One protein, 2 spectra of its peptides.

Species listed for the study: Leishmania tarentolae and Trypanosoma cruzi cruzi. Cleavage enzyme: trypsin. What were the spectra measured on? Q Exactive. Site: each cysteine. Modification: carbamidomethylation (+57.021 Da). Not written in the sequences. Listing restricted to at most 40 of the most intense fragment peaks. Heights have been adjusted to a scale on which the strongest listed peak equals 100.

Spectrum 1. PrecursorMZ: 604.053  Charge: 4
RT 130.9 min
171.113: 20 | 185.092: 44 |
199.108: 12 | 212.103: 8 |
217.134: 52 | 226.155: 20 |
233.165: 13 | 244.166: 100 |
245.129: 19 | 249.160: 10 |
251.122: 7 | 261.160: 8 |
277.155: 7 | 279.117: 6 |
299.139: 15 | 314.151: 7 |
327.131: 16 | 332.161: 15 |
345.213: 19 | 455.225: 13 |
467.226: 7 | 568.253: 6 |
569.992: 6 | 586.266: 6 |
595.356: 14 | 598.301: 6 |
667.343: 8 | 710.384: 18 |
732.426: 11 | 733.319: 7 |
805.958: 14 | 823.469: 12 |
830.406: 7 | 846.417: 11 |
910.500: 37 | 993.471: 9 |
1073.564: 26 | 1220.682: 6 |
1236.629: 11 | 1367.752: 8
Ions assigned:
- 244.166: y2
- 345.213: y3
- 595.356: y5
- 710.384: y6
- 823.469: y7
- 910.500: y8
- 1073.564: y9
- 1236.629: y10
- 185.092: b2
- 332.161: b3
- 226.155: y2-H2O
- 314.151: b3-H2O
- 171.113: int. TP-CO
- 199.108: int. TP
- 212.103: int. PN
- 217.134: int. PF-CO
- 233.165: int. FL-CO
- 245.129: int. PF
- 249.160: int. LY-CO
- 251.122: int. MF-CO
- 261.160: int. FL
- 277.155: int. LY
- 279.117: int. MF
- 299.139: int. YY-CO
- 327.131: int. YY
- 455.225: int. PNDK
- 467.226: int. DHIT
- 586.266: int. PNDKM
Leading candidate: SPFPNDKMFLYYSIDHITPK, confident

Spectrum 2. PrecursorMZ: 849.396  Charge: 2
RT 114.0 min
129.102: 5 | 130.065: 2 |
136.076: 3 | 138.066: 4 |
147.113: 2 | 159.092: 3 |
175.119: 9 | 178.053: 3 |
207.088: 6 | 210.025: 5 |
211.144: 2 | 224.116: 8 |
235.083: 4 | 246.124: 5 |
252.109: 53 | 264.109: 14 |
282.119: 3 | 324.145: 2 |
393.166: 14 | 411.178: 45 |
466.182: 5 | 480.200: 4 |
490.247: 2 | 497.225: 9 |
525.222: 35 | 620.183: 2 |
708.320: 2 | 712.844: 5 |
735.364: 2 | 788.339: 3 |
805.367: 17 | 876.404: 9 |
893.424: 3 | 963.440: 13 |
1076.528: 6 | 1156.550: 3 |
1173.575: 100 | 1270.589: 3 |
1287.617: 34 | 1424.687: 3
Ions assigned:
- 175.119: y1
- 490.247: y3
- 708.320: y5
- 805.367: y6
- 876.404: y7
- 963.440: y8
- 1076.528: y9
- 1173.575: y10
- 1287.617: y11
- 1424.687: y12
- 712.844: y12++
- 411.178: b3
- 525.222: b4
- 735.364: b6
- 893.424: b8
- 788.339: y6-NH3
- 1156.550: y10-NH3
- 1270.589: y11-NH3
- 393.166: b3-H2O
- 246.124: a2
- 497.225: a4
- 211.144: int. PL
- 224.116: int. HN-CO
- 252.109: int. HN
- 324.145: int. WH
- 159.092: W immonium
Leading candidate: SWHNPLSAPSMWER, confident

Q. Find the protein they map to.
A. Uncharacterized protein (LtaPh_0301400, A0A640KCN9, Leishmania tarentolae).

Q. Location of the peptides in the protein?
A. SWHNPLSAPSMWER (130-143), SPFPNDKMFLYYSIDHITPK (212-231).

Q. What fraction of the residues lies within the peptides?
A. They cover 34 of 311 residues (11%).